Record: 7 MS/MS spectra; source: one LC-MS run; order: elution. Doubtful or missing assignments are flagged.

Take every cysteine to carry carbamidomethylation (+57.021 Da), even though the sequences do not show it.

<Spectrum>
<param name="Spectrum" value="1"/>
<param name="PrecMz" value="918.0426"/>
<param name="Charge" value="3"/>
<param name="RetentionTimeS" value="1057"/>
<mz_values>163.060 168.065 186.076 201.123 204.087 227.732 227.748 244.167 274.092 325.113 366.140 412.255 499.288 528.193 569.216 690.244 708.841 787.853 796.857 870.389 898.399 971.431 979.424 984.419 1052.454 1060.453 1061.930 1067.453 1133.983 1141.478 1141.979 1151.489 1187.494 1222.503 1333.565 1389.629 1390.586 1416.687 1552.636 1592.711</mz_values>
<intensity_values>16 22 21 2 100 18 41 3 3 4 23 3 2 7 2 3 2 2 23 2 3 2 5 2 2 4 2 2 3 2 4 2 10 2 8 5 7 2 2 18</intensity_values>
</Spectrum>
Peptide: VETGEN[Glycan:HexNAc2Hex5Fuc1]CTSPAPK - 90%
Calculated monoisotopic mass: 2751.1050 Da; Mass error: +0.4 ppm; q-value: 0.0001
Assigned peaks: y2 = 244.167, y4 = 412.255, y5 = 499.288, y10 = 1060.453, a2 = 201.123, HexNAc-2H2O = 168.065, HexNAc-H2O = 186.076, HexNAc = 204.087, HexHexNAc = 366.140, Hex2HexNAc = 528.193, Y1^2+ = 796.857, Y2^2+ = 898.399, Y2+Fuc^2+ = 971.431, Y3^2+ = 979.424, Y5^2+ = 1141.478, Y0 = 1389.629, Y1 = 1592.711, Y5^2+ iso1 = 1141.979

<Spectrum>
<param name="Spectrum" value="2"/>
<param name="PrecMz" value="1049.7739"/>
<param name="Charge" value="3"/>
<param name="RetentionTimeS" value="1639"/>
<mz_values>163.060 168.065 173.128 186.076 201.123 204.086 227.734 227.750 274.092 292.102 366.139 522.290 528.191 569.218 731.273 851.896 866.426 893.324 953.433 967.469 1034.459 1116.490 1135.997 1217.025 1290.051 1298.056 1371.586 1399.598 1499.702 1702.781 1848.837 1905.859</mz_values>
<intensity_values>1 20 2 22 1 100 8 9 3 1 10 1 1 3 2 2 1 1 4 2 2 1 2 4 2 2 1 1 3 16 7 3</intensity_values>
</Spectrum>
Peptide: SISNMTSQEFVEK plus an N-glycan near 1648 Da; its composition is open - 90%
Assigned peaks: y4 = 522.290, y7 = 866.426, y8 = 967.469, b2 = 201.123, a2 = 173.128, HexNAc-2H2O = 168.065, HexNAc-H2O = 186.076, HexNAc = 204.086, HexHexNAc = 366.139, Hex2HexNAc = 528.191, Y1^2+ = 851.896, Y2^2+ = 953.433, Y3^2+ = 1034.459, Y0 = 1499.702, Y1 = 1702.781, Y1+Fuc = 1848.837, Y2 = 1905.859

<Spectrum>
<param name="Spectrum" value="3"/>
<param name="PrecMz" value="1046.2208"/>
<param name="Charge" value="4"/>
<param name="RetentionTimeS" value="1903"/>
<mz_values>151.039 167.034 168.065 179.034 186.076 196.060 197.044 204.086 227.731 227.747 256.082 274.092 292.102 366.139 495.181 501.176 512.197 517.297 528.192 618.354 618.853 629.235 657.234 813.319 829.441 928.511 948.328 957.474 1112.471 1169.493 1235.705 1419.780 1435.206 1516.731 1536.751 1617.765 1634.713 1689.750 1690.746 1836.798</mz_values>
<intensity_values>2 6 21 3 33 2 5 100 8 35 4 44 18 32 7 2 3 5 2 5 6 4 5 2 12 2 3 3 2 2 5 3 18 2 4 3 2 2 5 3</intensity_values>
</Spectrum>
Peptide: not identified

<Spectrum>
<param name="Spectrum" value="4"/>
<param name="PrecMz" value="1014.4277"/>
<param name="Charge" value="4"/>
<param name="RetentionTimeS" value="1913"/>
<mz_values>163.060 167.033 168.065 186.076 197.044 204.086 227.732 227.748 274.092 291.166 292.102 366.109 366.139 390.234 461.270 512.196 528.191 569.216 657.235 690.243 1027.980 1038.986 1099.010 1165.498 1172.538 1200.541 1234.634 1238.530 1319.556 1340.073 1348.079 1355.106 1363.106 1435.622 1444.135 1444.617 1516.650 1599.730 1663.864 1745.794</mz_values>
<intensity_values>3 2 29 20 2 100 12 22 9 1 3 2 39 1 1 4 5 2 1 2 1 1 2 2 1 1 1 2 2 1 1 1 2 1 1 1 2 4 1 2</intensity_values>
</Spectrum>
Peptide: none found

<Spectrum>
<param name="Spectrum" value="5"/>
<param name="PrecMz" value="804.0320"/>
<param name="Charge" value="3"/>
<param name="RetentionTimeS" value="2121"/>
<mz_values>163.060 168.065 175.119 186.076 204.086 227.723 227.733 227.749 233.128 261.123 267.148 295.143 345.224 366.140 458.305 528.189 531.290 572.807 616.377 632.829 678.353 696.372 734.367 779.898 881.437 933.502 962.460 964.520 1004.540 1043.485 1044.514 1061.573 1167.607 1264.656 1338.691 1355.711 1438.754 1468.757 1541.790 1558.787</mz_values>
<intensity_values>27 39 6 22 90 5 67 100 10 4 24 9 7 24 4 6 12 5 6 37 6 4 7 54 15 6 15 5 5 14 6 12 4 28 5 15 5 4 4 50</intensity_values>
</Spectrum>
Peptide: FFPYAN[Glycan:HexNAc2Hex4]GTLGIR - 90%
Calculated monoisotopic mass: 2409.0734 Da; Mass error: +0.3 ppm; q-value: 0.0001
Assigned peaks: y1 = 175.119, y3 = 345.224, y4 = 458.305, y6 = 616.377, y9 = 964.520, y10 = 1061.573, y10^2+ = 531.290, b2 = 295.143, a2 = 267.148, HexNAc-2H2O = 168.065, HexNAc-H2O = 186.076, HexNAc = 204.086, HexHexNAc = 366.140, Hex2HexNAc = 528.189, Y0^2+ = 678.353, Y1^2+ = 779.898, Y2^2+ = 881.437, Y3^2+ = 962.460, Y4^2+ = 1043.485, Y0 = 1355.711, Y1 = 1558.787, internal PY-28 = 233.128, internal PY = 261.123

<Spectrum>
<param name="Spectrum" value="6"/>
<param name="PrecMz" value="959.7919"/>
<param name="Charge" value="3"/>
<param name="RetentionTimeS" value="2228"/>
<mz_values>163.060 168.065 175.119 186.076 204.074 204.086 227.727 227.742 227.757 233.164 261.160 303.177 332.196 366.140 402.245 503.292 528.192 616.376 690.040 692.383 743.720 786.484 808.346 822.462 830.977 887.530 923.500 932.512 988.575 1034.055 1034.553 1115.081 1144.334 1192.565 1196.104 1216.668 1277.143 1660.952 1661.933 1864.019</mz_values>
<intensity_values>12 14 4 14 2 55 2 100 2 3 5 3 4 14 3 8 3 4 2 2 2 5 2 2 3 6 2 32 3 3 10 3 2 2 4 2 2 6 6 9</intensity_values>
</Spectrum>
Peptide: LFALNNTTGLITVQR + an N-glycan of composition HexNAc2Hex5 (+1216.423 Da) (site open) - 90%
Assigned peaks: y1 = 175.119, y2 = 303.177, y3 = 402.245, y4 = 503.292, y5 = 616.376, y7 = 786.484, y8 = 887.530, y9 = 988.575, y11 = 1216.668, b2 = 261.160, b3 = 332.196, y13-17^2+ = 692.383, a2 = 233.164, HexNAc-2H2O = 168.065, HexNAc-H2O = 186.076, HexNAc = 204.086, HexHexNAc = 366.140, Hex2HexNAc = 528.192, Y3^3+ = 743.720, Y0^2+ = 830.977, Y1^2+ = 932.512, Y2^2+ = 1034.055, Y3^2+ = 1115.081, Y4^2+ = 1196.104, Y1 = 1864.019

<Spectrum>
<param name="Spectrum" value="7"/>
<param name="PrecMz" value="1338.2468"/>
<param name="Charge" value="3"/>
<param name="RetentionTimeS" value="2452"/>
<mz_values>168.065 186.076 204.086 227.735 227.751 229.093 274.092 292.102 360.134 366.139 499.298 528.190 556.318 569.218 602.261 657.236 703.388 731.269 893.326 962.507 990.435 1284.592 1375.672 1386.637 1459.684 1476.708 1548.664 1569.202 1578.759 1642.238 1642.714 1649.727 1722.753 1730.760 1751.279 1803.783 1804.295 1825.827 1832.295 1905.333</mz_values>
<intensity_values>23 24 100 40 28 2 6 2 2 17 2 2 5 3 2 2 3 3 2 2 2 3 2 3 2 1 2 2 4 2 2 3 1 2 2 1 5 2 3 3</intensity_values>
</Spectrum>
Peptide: no confident match

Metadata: Digestion protease: trypsin. The fragments were produced by HCD.